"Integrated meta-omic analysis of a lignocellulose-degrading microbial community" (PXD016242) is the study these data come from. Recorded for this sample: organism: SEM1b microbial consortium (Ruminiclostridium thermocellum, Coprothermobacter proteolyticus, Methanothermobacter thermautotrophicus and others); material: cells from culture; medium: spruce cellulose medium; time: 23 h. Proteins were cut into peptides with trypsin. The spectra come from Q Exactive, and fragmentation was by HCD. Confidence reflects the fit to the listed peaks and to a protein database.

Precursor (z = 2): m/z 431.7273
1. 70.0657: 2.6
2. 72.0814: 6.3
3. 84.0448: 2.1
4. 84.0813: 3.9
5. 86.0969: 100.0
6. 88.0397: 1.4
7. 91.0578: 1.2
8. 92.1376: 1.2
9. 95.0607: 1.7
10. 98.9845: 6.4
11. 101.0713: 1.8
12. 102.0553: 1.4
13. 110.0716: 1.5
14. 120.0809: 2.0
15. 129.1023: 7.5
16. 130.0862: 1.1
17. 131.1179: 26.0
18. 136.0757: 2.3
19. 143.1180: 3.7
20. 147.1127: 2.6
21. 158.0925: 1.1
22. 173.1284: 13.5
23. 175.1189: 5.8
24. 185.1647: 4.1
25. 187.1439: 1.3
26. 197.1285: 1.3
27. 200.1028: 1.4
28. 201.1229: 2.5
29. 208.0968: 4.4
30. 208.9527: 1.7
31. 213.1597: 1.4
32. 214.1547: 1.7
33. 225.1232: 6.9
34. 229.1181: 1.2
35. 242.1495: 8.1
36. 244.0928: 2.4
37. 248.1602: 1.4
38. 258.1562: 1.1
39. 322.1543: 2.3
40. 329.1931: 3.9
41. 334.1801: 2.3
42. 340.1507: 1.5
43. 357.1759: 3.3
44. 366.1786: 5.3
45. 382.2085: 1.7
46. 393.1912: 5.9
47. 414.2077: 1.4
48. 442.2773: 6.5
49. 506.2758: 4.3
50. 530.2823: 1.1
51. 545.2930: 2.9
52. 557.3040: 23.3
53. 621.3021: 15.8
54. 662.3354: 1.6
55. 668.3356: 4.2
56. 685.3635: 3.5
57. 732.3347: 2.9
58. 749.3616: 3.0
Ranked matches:
1. LQDLAM[Oxidation]R	99%
Chemical formula: C35H63N11O12S
Calculated mass: 861.4378 Da
Intensity explained: 65%
Organism: Acetivibrio thermocellus
Labelled peaks: {"86.0969": "L/I immonium", "557.3040": "y5-CH4SO", "621.3021": "y5", "242.1495": "b2", "225.1232": "b2-NH3", "442.2773": "y4-CH4SO", "393.1912": "y3", "175.1189": "y1", "366.1786": "y6-H2O 2+", "506.2758": "y4", "329.1931": "y3-CH4SO", "685.3635": "y6-CH4SO", "357.1759": "b3", "749.3616": "y6", "732.3347": "y6-NH3", "201.1229": "internal-DL-CO", "244.0928": "internal-QD", "322.1543": "y2", "84.0448": "Q-NH3 immonium", "101.0713": "Q immonium", "214.1547": "a2", "340.1507": "b3-NH3", "88.0397": "D immonium", "229.1181": "internal-DL", "158.0925": "y1-NH3", "258.1562": "y2-CH4SO"}